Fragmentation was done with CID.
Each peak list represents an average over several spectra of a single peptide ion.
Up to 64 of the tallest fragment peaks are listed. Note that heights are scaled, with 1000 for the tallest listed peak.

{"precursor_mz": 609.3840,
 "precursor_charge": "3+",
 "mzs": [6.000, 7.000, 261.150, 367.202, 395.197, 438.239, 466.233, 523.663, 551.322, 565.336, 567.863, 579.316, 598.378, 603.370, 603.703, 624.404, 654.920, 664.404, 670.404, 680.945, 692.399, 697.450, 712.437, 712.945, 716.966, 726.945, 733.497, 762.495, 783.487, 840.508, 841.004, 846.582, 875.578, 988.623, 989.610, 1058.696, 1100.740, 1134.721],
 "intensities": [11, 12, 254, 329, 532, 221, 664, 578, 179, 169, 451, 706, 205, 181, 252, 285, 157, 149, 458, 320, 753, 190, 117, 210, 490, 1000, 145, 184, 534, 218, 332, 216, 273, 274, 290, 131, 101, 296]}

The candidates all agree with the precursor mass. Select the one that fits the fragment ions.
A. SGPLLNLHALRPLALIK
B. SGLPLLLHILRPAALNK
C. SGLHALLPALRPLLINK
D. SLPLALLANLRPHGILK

Option C: SGLHALLPALRPLLINK.

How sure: high
Peak labels:
mz,ion
261.150,y2
367.202,a4
395.197,b4
438.239,a5
466.233,b5
523.663,y14^3
551.322,a6
565.336,b11^2
567.863,y10^2
579.316,b6
603.370,parent-18^3
603.703,parent-17^3
624.404,y11^2
664.404,a7
670.404,b13^2
680.945,y12^2
692.399,b7
697.450,y6
726.945,b14^2
783.487,b15^2
840.508,b16^2
841.004,b16^2 iso1
1134.721,y10